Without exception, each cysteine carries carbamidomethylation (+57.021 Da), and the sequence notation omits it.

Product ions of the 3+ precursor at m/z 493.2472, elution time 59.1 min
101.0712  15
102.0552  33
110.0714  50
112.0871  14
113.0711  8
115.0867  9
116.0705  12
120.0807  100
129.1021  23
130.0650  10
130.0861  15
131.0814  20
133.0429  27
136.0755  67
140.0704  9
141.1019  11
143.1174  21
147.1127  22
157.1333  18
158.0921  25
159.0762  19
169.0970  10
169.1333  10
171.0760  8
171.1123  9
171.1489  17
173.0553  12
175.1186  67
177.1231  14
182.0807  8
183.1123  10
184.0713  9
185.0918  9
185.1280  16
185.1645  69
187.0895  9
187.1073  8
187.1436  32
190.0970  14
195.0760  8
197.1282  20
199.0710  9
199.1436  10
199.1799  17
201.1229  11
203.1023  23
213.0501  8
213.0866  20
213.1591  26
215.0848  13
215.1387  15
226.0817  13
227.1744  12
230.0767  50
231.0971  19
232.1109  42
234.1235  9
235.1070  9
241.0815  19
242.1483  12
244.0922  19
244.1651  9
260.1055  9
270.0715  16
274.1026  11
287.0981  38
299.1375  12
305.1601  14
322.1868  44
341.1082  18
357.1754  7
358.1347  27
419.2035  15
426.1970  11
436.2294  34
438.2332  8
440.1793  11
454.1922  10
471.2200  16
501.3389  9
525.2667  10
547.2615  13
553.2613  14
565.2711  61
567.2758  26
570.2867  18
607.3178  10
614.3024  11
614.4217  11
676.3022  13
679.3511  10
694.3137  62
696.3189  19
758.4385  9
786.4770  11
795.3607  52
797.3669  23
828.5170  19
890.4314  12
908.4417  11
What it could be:
  LVNDGALTEENFR (prob. 0.99)
Formula: C63H100N18O23; Calculated monoisotopic mass: 1476.7209 Da; Precursor mass error: -0.7 ppm; Share of listed intensity explained: 40%; Bonds covered: 8 of 12; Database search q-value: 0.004; Observed mass: 1476.720 Da; Residues the ladder does not order: L1-V2, N3-A6
Assigned peaks:
imm E: 102.06
imm R-NH3: 112.09
imm F: 120.08
y1-NH3+: 158.09
y1+: 175.12
a2+: 185.16
b2+: 213.16
internal GAL: 242.15
internal DGA: 244.09
internal NDG: 287.10
y2-NH3+: 305.16
y2+: 322.19
internal DGAL: 357.18
internal NDGA: 358.13
y3-NH3+: 419.20
y3+: 436.23
y4-H2O+: 547.26
b6-NH3+: 553.26
y4+: 565.27
b6+: 570.29
y5-H2O+: 676.30
y5+: 694.31
y6+: 795.36
y7-H2O+: 890.43
y7+: 908.44

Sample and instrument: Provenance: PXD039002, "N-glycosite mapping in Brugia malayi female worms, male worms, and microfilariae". organism=Brugia malayi. Experimental condition: material: microfilariae; time: microfilariae; treatment: PNGase F deglycosylation in 18O water; extract: total tryptic peptides (no enrichment). Protein digestion was performed with trypsin. Acquisition details: instrument Q Exactive, fragmentation HCD.